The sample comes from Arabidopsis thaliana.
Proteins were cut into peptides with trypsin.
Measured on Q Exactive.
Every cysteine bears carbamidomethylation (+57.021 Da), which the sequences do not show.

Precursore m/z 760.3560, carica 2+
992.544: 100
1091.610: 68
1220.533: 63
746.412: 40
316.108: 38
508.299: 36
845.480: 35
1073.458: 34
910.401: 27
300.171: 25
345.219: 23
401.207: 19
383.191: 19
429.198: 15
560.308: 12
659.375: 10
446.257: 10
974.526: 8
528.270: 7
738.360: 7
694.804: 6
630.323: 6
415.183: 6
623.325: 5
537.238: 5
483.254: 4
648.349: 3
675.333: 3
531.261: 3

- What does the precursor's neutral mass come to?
  1518.697 Da, the result of (m/z minus 1.00728) times 2.

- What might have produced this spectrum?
  IWFYGDDDPVHR [0.99]

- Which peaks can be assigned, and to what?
  300.171 (b2) | 508.299 (y4) | 537.238 (y9^2) | 623.325 (y5) | 694.804 (y11-H2O^2) | 738.360 (y6) | 910.401 (y8) | 1073.458 (y9) | 1220.533 (y10)

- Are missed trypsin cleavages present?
  No missed sites.

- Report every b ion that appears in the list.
  b2.